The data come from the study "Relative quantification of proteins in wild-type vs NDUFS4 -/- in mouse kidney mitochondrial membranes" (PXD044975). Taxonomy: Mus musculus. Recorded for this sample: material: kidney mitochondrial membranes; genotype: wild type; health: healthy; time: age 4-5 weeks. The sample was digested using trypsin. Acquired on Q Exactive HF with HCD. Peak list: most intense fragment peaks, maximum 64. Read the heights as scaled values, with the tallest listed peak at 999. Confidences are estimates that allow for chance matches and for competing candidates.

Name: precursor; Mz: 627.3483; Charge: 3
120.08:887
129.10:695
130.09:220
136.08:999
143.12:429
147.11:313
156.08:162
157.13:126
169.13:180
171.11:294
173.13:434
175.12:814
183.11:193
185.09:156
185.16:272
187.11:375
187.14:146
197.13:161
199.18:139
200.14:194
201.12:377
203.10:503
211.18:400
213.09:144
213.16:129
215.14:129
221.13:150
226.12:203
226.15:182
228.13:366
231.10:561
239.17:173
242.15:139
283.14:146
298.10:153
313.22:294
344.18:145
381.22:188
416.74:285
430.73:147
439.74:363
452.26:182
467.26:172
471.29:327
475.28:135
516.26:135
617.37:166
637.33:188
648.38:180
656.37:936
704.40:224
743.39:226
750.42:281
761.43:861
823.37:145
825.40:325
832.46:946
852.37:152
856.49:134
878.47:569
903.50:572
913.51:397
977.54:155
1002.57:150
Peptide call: TEVGHLIQVAAGSSNLKR (confident)
PTMs: none
Precursor error: -2.4 ppm
Backbone bonds with an ion: 10 of 17
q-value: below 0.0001
Source protein: Aldehyde dehydrogenase, mitochondrial (Aldh2, P47738)
Position in protein: 266-283
Precursor neutral mass: 1879.023 Da
Specificity: one end was not made by the enzyme
Annotated peaks: y1 (175.12), y3-NH3^2+ (200.14), a2 (203.10), b2-H2O (213.09), b2 (231.10), internal VAA (242.15), y7^2+ (381.22), y8^2+ (416.74), b8-H2O^2+ (430.73), b8^2+ (439.74), y9^2+ (452.26), y5 (617.37), b6 (637.33), y6 (704.40), b7 (750.42), y7 (761.43), y8 (832.46), b8 (878.47), y9 (903.50), b9 (977.54), y10 (1002.57)